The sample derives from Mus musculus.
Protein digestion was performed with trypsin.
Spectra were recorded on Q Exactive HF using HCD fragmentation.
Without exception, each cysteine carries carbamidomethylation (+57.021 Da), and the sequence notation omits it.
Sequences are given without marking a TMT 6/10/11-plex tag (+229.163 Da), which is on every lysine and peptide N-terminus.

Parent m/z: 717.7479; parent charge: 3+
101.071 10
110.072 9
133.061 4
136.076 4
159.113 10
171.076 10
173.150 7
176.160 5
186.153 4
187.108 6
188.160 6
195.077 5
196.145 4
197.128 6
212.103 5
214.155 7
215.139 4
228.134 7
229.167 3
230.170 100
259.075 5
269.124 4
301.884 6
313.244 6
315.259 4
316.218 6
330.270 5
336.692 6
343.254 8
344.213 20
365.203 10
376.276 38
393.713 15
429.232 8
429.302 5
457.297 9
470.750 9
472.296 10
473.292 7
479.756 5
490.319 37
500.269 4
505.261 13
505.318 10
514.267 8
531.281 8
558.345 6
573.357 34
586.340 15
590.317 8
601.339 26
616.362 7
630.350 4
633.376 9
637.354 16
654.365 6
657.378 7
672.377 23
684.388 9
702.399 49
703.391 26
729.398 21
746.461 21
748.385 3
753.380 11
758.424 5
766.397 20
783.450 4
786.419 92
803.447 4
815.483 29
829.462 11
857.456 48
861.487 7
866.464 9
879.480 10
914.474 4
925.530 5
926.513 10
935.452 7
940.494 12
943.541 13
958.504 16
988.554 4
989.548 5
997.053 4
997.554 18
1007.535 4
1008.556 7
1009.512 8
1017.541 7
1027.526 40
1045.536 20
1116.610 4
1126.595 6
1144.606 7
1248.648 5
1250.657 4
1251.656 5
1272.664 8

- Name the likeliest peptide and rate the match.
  {"NLEAEKFDLQEK": "99%"}

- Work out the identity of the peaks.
  y(1): 376.276
y(2): 505.318
y(3): 633.376
y(4): 746.461
y(5): 861.487
y(6): 1008.556
y(9) 2+: 783.450
b(1): 344.213
b(2): 457.297
b(3): 586.340
b(4): 657.378
b(5): 786.419
b(8) 2+: 703.391
b(11)-H2O 2+: 879.480
a(1): 316.218
a(2): 429.302
a(3): 558.345
a(5): 758.424
Q immonium: 101.071
whole tag: 230.170

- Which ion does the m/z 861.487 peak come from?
  The peak at m/z 861.487 is assigned to y(5), which represents the last 5 residues (DLQEK), charge 1+.